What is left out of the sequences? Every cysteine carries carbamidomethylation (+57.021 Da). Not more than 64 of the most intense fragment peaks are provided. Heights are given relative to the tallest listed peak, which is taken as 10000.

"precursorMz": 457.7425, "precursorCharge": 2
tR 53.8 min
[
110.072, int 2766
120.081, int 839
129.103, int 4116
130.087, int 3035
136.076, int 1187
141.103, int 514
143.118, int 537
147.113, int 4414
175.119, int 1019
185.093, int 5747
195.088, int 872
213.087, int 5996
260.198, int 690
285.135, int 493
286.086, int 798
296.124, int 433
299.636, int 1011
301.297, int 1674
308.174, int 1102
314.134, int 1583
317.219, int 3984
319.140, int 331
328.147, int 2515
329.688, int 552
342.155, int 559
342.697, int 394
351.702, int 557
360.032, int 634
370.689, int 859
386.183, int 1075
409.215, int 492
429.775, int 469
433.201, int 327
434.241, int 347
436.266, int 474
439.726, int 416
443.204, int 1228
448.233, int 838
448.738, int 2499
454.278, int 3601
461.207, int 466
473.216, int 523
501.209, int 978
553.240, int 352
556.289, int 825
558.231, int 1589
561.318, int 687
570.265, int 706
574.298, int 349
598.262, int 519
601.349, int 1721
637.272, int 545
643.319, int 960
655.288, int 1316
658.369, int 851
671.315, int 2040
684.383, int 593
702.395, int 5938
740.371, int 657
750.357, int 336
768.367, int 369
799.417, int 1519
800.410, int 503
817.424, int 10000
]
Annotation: {"147.113": "y1 +K", "260.198": "y2 +L", "317.219": "y3 +G", "454.278": "y4 +H", "601.349": "y5 +F", "702.395": "y6 +T", "351.702": "y6++", "817.424": "y7 +D", "409.215": "y7++", "213.087": "b2 +PD", "314.134": "b3 +T", "461.207": "b4 +F", "598.262": "b5 +H", "299.636": "b5++", "655.288": "b6 +G", "328.147": "b6++", "768.367": "b7 +L", "129.103": "y1-H2O", "130.087": "y1-NH3", "436.266": "y4-H2O", "684.383": "y6-H2O", "342.697": "y6-H2O++", "799.417": "y7-H2O", "296.124": "b3-H2O", "637.272": "b6-H2O", "319.140": "b6-H2O++", "750.357": "b7-H2O", "185.093": "a2", "570.265": "a5", "740.371": "a7", "448.738": "p-H2O++", "195.088": "internal HG", "285.135": "internal FH", "308.174": "internal HGL", "342.155": "internal FHG", "386.183": "internal TFH", "443.204": "internal TFHG", "501.209": "internal DTFH", "110.072": "immonium H", "120.081": "immonium F"}
Candidate sequences:
1) PDTFHGLK	0.99
Mass error: +5.1 ppm
Intensity explained: 80%
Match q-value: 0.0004
Measured neutral mass: 913.470 Da
Residues the ladder does not order: none

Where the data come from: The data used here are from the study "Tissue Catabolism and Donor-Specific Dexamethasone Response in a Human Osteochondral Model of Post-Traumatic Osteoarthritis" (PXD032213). In terms of species, the sample is from Homo sapiens. Sample conditions: material: articular cartilage; clinical group: normal (Collins grade 0-1); treatment: no treatment; time: 21 days culture; medium: low-glucose phenol red-free DMEM. The digestion used trypsin. MS/MS on Q Exactive HF-X, fragmentation by HCD.